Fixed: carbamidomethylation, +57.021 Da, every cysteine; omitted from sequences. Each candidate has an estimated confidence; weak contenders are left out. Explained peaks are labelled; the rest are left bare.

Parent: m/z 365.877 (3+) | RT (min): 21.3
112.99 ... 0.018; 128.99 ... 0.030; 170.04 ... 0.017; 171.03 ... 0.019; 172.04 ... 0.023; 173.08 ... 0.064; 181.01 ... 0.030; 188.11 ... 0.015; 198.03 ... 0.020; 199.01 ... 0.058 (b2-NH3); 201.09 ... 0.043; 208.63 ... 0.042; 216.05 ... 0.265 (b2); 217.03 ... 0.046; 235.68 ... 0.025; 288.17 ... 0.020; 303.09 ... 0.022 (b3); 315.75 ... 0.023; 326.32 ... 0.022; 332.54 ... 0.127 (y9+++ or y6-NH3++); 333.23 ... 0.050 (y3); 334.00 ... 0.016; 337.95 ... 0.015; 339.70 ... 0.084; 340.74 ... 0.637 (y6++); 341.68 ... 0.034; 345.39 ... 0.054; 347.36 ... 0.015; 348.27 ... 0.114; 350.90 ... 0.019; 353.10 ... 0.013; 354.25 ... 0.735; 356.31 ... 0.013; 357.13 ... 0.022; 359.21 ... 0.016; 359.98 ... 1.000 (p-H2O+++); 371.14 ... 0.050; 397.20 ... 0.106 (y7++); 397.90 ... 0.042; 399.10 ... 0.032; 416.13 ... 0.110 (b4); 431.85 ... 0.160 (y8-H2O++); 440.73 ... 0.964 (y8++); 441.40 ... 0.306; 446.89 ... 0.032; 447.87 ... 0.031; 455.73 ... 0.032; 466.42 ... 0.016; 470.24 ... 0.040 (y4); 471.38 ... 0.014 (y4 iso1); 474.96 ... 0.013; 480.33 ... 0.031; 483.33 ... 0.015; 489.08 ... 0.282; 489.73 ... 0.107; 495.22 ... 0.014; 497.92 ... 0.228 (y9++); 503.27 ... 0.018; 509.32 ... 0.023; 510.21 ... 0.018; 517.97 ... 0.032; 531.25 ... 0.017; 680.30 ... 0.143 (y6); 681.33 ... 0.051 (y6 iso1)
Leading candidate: TNSLPLHSVK (99%)
Intensity explained: 59%
Cleavages seen: 6 of 9
Measured neutral mass: 1094.609 Da
Residues whose order the peaks leave open: P5-L6, S8-K10

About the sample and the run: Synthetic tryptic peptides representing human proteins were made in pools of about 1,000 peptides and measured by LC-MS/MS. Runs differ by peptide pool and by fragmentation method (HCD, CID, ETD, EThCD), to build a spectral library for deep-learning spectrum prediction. Data were collected with CID fragmentation on Orbitrap Fusion ETD. The fragment scans are low resolution (about ±0.5 m/z). The sample consists of synthetic peptides.